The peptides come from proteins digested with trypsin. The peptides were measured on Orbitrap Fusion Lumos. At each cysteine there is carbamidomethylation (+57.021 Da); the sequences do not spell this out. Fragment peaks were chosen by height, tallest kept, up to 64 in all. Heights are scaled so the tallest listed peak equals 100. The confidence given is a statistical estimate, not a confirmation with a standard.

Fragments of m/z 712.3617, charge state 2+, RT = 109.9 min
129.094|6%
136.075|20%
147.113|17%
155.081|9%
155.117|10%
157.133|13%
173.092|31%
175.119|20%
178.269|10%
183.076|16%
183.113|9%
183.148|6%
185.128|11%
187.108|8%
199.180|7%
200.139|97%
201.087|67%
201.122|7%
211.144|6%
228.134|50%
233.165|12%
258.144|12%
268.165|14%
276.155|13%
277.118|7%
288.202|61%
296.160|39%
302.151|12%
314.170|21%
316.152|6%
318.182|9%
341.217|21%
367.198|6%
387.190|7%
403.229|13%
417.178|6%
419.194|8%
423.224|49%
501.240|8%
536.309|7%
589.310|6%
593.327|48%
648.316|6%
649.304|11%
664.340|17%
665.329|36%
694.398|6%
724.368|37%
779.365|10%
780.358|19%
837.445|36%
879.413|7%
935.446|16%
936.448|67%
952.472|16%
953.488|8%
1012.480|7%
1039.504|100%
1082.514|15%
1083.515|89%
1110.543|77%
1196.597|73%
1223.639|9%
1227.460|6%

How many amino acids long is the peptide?
It contains 13 residues.

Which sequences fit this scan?
EALASDLMGLFEK
How sure: confident
Other candidates: n/a

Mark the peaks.
y_1 (147.11); internal-AL-CO (157.13); a_2 (173.09); b_2-H2O (183.08); internal-AL (185.13); b_2 (201.09); y_2-H2O (258.14); y_2 (276.16); internal-FE (277.12); b_3-H2O (296.16); internal-LMG (302.15); b_3 (314.17); internal-SDL (316.15); internal-GLF (318.18); b_4-H2O (367.20); internal-DLMG (417.18); y_3 (423.22); y_4 (536.31); y_5 (593.33); y_6 (724.37); y_7 (837.45); y_8-NH3 (935.45); y_8 (952.47); y_9 (1039.50); y_10 (1110.54); y_11 (1223.64)

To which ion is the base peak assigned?
m/z 1039.504, ion y_9, the last 9 residues (SDLMGLFEK), charge 1+.

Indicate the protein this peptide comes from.
Rab GDP dissociation inhibitor (g.4074, A0A1B6G9H1, Cuerna arida), residues 124 to 136.

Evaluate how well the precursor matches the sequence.
The calculated m/z equals 712.3605; accordingly, the error equals +1.7 ppm.

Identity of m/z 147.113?
The m/z 147.113 peak is y_1, meaning the last residue (K), charge 1+.